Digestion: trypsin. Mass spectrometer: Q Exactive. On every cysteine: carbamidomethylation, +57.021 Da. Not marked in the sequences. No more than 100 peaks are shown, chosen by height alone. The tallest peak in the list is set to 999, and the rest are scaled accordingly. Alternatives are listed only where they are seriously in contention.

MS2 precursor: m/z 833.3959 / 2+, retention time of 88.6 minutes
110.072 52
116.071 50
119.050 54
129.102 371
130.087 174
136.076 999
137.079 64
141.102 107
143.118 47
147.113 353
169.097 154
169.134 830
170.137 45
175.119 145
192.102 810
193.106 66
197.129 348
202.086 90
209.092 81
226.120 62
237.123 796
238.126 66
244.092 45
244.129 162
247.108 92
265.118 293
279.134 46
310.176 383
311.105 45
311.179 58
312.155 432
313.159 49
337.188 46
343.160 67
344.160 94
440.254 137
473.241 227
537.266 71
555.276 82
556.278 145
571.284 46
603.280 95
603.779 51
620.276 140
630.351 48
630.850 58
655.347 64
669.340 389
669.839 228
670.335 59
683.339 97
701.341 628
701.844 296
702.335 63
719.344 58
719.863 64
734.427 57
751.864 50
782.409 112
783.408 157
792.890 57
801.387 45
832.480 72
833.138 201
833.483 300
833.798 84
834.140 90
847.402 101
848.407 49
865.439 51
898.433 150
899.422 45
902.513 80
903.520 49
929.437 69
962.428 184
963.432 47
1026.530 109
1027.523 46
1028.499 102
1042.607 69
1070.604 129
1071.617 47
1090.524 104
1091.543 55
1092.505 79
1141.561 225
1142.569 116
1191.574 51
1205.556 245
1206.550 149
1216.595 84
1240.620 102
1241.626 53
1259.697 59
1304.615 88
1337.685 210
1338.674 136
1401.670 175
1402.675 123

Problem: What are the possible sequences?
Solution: YTPVDKDQVM[+15.9949]YYK (99%)

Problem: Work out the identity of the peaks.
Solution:
* 129.102 = y1-H2O
* 130.087 = y1-NH3
* 136.076 = Imm-Y
* 137.079 = Imm-Y isotope
* 147.113 = y1
* 169.134 = int(PV-CO)
* 170.137 = int(PV-CO) isotope
* 197.129 = int(PV)
* 237.123 = a2
* 238.126 = a2 isotope
* 244.092 = int(DQ)
* 244.129 = int(DK)
* 247.108 = b2-H2O
* 265.118 = b2
* 310.176 = y2
* 311.105 = int(M[+15.9949]Y)
* 311.179 = y2 isotope
* 312.155 = int(PVD)
* 313.159 = int(PVD) isotope
* 343.160 = int(DQV)
* 344.160 = b3-H2O
* 440.254 = int(PVDK)
* 473.241 = y3
* 555.276 = int(PVDKD)
* 556.278 = y4-CH4SO
* 571.284 = y9-CH4SO(2+)
* 603.280 = y9(2+)
* 603.779 = y9(2+) isotope
* 620.276 = y4
* 655.347 = y5-CH4SO
* 669.340 = y11-CH4SO(2+)
* 669.839 = y11-CH4SO(2+) isotope
* 670.335 = y11-CH4SO(2+) 2nd isotope
* 683.339 = int(PVDKDQ)
* 701.341 = y11(2+)
* 701.844 = y11(2+) isotope
* 719.344 = y5
* 719.863 = y12-CH4SO(2+)
* 751.864 = y12(2+)
* 783.408 = y6-CH4SO
* 847.402 = y6
* 848.407 = y6 isotope
* 898.433 = y7-CH4SO
* 929.437 = b8-H2O
* 962.428 = y7
* 963.432 = y7 isotope
* 1026.530 = y8-CH4SO
* 1028.499 = b9-H2O
* 1090.524 = y8
* 1205.556 = y9
* 1206.550 = y9 isotope
* 1240.620 = y10-CH4SO
* 1241.626 = y10-CH4SO isotope
* 1304.615 = y10
* 1401.670 = y11
* 1402.675 = y11 isotope

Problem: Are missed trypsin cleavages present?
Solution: Yes; the enzyme missed 1, after K6.

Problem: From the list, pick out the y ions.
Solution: y1, y2, y3, y4, y5, y6, y7, y8, y9, y10, y11 and y12.

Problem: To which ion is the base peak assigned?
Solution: m/z 136.076 is labelled Imm-Y, which refers to the immonium ion of tyrosine.

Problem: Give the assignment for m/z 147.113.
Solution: The ion observed at m/z 147.113 is y1. It represents the last residue (K), charge 1+.